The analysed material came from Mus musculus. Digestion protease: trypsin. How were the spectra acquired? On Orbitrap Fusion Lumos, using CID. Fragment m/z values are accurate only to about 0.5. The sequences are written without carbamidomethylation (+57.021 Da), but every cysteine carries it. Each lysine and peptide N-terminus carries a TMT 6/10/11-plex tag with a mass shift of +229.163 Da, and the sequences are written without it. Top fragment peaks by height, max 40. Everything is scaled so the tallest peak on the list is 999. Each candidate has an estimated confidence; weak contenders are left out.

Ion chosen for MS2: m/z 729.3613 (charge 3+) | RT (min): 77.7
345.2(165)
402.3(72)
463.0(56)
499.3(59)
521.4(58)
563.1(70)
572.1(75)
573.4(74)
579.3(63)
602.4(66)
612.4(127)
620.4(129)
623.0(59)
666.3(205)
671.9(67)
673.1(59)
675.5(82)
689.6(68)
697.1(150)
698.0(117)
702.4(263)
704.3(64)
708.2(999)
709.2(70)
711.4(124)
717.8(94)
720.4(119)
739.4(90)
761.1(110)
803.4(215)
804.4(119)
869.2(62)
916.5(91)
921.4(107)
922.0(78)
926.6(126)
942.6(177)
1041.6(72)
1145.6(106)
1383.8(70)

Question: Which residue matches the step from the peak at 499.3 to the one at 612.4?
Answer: That is a gap of 113.1, so it matches leucine or isoleucine (L/I) (residue mass 113.1).

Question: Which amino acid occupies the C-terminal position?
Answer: R, that is, arginine.

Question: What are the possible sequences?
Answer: DPGLDSQVTQLHSEM(ox)QR (0.99)

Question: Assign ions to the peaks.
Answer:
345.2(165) [b1]
402.3(72) [y6++]
463.0(56) [?]
499.3(59) [b3]
521.4(58) [b8++]
563.1(70) [?]
572.1(75) [b9++]
573.4(74) [y9++]
579.3(63) [y4]
602.4(66) [?]
612.4(127) [b4]
620.4(129) [?]
623.0(59) [y10++]
666.3(205) [y5]
671.9(67) [?]
673.1(59) [?]
675.5(82) [?]
689.6(68) [?]
697.1(150) [?]
698.0(117) [?]
702.4(263) [?]
704.3(64) [?]
708.2(999) [?]
709.2(70) [?]
711.4(124) [?]
717.8(94) [?]
720.4(119) [?]
739.4(90) [?]
761.1(110) [b12++]
803.4(215) [y6]
804.4(119) [?]
869.2(62) [b14++]
916.5(91) [y7]
921.4(107) [y16++]
922.0(78) [?]
926.6(126) [?]
942.6(177) [b7 or b15++]
1041.6(72) [b8]
1145.6(106) [y9]
1383.8(70) [b11]

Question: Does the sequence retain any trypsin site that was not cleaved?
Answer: Zero missed sites.

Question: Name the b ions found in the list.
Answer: b1, b3, b4, b8, b9, b11, b12 and b14.

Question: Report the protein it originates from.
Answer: Envoplakin (Evpl, Q9D952), residues 1026 to 1042.

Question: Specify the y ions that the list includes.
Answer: y4, y5, y6, y7, y9, y10 and y16.